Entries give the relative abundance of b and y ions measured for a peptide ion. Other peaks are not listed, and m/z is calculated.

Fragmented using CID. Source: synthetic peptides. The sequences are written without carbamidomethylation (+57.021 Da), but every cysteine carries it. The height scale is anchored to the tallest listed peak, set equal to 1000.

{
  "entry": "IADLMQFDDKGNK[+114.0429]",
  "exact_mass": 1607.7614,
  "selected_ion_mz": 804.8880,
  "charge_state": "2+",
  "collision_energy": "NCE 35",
  "peak_list": [[261.156, 200, "y1"], [300.155, 360, "b3"], [375.199, 70, "y2"], [413.239, 200, "b4"], [432.220, 220, "y3"], [469.222, 60, "y7^2"], [533.252, 40, "y8^2"], [544.280, 400, "b5"], [560.315, 470, "y4"], [617.792, 40, "b11^2"], [655.314, 340, "y10^2"], [672.339, 320, "b6"], [675.342, 390, "y5"], [712.827, 510, "y11^2"], [748.346, 830, "y12^2"], [790.369, 520, "y6"], [819.407, 120, "b7"], [934.434, 190, "b8"], [937.437, 1000, "y7"], [1049.461, 530, "b9"], [1065.496, 450, "y8"], [1177.556, 120, "b10"], [1196.536, 340, "y9"], [1234.577, 110, "b11"], [1309.620, 50, "y10"], [1348.620, 500, "b12"], [1424.647, 10, "y11"]]
}

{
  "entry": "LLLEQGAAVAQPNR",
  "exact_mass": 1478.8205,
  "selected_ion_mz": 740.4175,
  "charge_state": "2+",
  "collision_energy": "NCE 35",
  "peak_list": [[227.175, 30, "b2"], [340.259, 50, "b3"], [386.215, 1000, "y3"], [469.302, 90, "b4"], [506.270, 30, "y10^2"], [514.273, 750, "y4"], [570.791, 60, "y11^2"], [585.310, 940, "y5"], [597.361, 170, "b5"], [627.333, 270, "y12^2"], [654.382, 110, "b6"], [683.875, 50, "y13^2"], [684.379, 450, "y6"], [725.419, 170, "b7"], [755.416, 370, "y7"], [796.456, 220, "b8"], [826.453, 140, "y8"], [883.474, 420, "y9"], [895.525, 610, "b9"], [966.562, 530, "b10"], [1011.533, 250, "y10"], [1094.620, 780, "b11"], [1140.576, 140, "y11"], [1191.673, 20, "b12"], [1253.660, 40, "y12"], [1305.716, 60, "b13"]]
}

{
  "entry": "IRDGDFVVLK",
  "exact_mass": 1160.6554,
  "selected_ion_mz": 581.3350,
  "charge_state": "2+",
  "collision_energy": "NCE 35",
  "peak_list": [[260.197, 270, "y2"], [270.192, 20, "b2"], [359.265, 130, "y3"], [360.718, 20, "y6^2"], [385.219, 260, "b3"], [402.206, 80, "b7^2"], [442.241, 10, "b4"], [451.740, 70, "b8^2"], [458.334, 20, "y4"], [508.282, 10, "b9^2"], [557.268, 470, "b5"], [605.402, 340, "y5"], [704.336, 250, "b6"], [777.451, 180, "y7"], [803.405, 670, "b7"], [892.477, 30, "y8"], [902.473, 1000, "b8"], [1015.557, 500, "b9"]]
}

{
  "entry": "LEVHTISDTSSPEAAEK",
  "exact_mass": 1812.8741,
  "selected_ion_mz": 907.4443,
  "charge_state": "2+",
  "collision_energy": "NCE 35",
  "peak_list": [[276.155, 30, "y2"], [342.202, 20, "b3"], [347.193, 70, "y3"], [409.698, 10, "y8^2"], [418.230, 110, "y4"], [479.261, 130, "b4"], [498.753, 40, "b9^2"], [517.735, 10, "y10^2"], [542.269, 10, "b10^2"], [547.272, 20, "y5"], [580.309, 200, "b5"], [644.325, 370, "y6"], [668.317, 10, "y13^2"], [693.393, 310, "b6"], [698.833, 20, "b13^2"], [731.357, 160, "y7"], [734.352, 30, "b14^2"], [736.847, 550, "y14^2"], [769.870, 50, "b15^2"], [780.425, 170, "b7"], [786.381, 500, "y15^2"], [818.389, 180, "y8"], [834.392, 50, "b16^2"], [850.902, 20, "y16^2"], [895.452, 150, "b8"], [919.437, 290, "y9"], [996.500, 70, "b9"], [1034.464, 240, "y10"], [1083.532, 60, "b10"], [1121.496, 1000, "y11"], [1170.564, 80, "b11"], [1234.580, 440, "y12"], [1335.627, 410, "y13"], [1396.659, 50, "b13"], [1467.696, 50, "b14"], [1472.686, 50, "y14"], [1538.733, 50, "b15"], [1667.776, 20, "b16"]]
}

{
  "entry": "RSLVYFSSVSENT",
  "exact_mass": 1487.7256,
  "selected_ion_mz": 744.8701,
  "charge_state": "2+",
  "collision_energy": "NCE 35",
  "peak_list": [[234.108, 60, "y2"], [244.140, 10, "b2"], [357.224, 70, "b3"], [363.151, 20, "y3"], [383.716, 20, "b6^2"], [427.232, 20, "b7^2"], [450.183, 240, "y4"], [456.293, 420, "b4"], [470.748, 20, "b8^2"], [520.282, 40, "b9^2"], [549.251, 80, "y5"], [563.798, 60, "b10^2"], [619.356, 610, "b5"], [628.320, 160, "b11^2"], [636.284, 160, "y6"], [685.341, 850, "b12^2"], [723.316, 300, "y7"], [766.425, 470, "b6"], [853.457, 280, "b7"], [870.384, 240, "y8"], [940.489, 160, "b8"], [1033.447, 340, "y9"], [1039.557, 1000, "b9"], [1126.589, 180, "b10"], [1132.516, 40, "y10"], [1245.600, 10, "y11"], [1255.632, 430, "b11"]]
}

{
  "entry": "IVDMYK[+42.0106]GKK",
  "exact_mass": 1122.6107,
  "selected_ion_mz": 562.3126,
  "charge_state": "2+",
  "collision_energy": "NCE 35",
  "peak_list": [[213.160, 110, "b2"], [328.187, 140, "b3"], [332.229, 50, "y3"], [398.723, 80, "y6^2"], [456.236, 430, "y7^2"], [459.227, 10, "b4"], [502.335, 80, "y4"], [505.771, 360, "y8^2"], [622.291, 20, "b5"], [665.398, 170, "y5"], [792.396, 50, "b6"], [796.439, 220, "y6"], [849.417, 20, "b7"], [911.466, 1000, "y7"], [977.512, 60, "b8"], [1010.534, 60, "y8"]]
}

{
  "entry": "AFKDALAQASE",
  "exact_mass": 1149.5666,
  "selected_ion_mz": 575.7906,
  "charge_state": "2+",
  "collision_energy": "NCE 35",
  "peak_list": [[219.113, 50, "b2"], [235.092, 260, "y2"], [306.130, 250, "y3"], [347.208, 50, "b3"], [359.200, 20, "b7^2"], [423.229, 60, "b8^2"], [434.188, 440, "y4"], [458.748, 130, "b9^2"], [462.235, 70, "b4"], [466.738, 60, "y9^2"], [502.264, 420, "b10^2"], [505.225, 720, "y5"], [533.272, 260, "b5"], [540.272, 110, "y10^2"], [618.309, 200, "y6"], [646.356, 810, "b6"], [689.346, 50, "y7"], [717.393, 1000, "b7"], [804.373, 180, "y8"], [845.452, 650, "b8"], [916.489, 510, "b9"], [932.468, 230, "y9"], [1003.521, 230, "b10"]]
}

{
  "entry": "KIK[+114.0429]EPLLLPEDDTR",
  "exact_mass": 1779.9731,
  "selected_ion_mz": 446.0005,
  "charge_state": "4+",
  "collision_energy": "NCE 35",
  "peak_list": [[175.119, 10, "y1"], [196.100, 10, "y3^2"], [242.186, 70, "b2"], [253.614, 110, "y4^2"], [276.167, 220, "y2"], [307.187, 250, "b4^2"], [312.867, 10, "b7^3"], [350.562, 220, "b8^3"], [355.713, 20, "b5^2"], [366.662, 830, "y6^2"], [382.913, 190, "b9^3"], [391.194, 220, "y3"], [412.255, 130, "b6^2"], [423.204, 60, "y7^2"], [425.927, 880, "b10^3"], [464.270, 210, "b11^3"], [468.797, 350, "b7^2"], [479.746, 10, "y8^2"], [484.324, 30, "b3"], [502.612, 130, "b12^3"], [506.221, 650, "y4"], [525.340, 1000, "b8^2"], [536.288, 20, "y9^2"], [551.633, 10, "y13^3"], [573.866, 220, "b9^2"], [584.814, 200, "y10^2"], [613.367, 110, "b4"], [635.263, 70, "y5"], [638.387, 190, "b10^2"], [695.901, 90, "b11^2"], [732.316, 110, "y6"], [823.504, 20, "b6"], [936.588, 20, "b7"], [1049.672, 10, "b8"]]
}

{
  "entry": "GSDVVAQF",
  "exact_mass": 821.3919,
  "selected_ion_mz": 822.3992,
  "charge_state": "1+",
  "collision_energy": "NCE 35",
  "peak_list": [[294.145, 30, "y2"], [359.156, 70, "b4"], [365.182, 70, "y3"], [458.225, 350, "b5"], [464.250, 70, "y4"], [529.262, 350, "b6"], [563.319, 20, "y5"], [657.320, 1000, "b7"], [678.346, 20, "y6"]]
}

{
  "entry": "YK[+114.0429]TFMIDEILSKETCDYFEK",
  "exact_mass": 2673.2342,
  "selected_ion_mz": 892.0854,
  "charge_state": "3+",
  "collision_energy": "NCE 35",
  "peak_list": [[406.208, 100, "b2"], [423.224, 20, "y3"], [431.176, 10, "y6^2"], [507.256, 50, "b3"], [571.763, 20, "b8^2"], [586.287, 110, "y4"], [610.269, 30, "y9^2"], [653.785, 40, "y10^2"], [654.325, 30, "b4"], [701.314, 40, "y5"], [710.327, 40, "y11^2"], [728.363, 20, "b11^2"], [766.869, 60, "y12^2"], [785.365, 40, "b5"], [792.411, 20, "b12^2"], [831.390, 80, "y13^2"], [856.932, 40, "b13^2"], [861.345, 70, "y6"], [898.449, 20, "b6"], [907.456, 10, "b14^2"], [945.445, 60, "y15^2"], [962.392, 60, "y7"], [987.471, 30, "b15^2"], [1010.966, 130, "y16^2"], [1013.476, 30, "b7"], [1044.984, 90, "b16^2"], [1084.500, 130, "y17^2"], [1091.435, 120, "y8"], [1126.516, 140, "b17^2"], [1135.024, 1000, "y18^2"], [1142.519, 50, "b8"], [1200.050, 20, "b18^2"], [1219.530, 40, "y9"], [1255.603, 50, "b9"], [1264.572, 40, "b19^2"], [1306.562, 60, "y10"], [1368.687, 30, "b10"], [1419.646, 30, "y11"], [1455.719, 20, "b11"]]
}

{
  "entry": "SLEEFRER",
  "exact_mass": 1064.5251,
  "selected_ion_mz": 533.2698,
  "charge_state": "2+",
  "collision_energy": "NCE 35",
  "peak_list": [[175.119, 450, "y1"], [201.123, 180, "b2"], [304.162, 530, "y2"], [330.166, 110, "b3"], [368.690, 490, "y5^2"], [381.693, 10, "b6^2"], [433.212, 290, "y6^2"], [459.209, 60, "b4"], [460.263, 60, "y3"], [489.754, 140, "y7^2"], [607.331, 150, "y4"], [736.374, 60, "y5"], [762.378, 100, "b6"], [865.416, 120, "y6"], [891.421, 1000, "b7"]]
}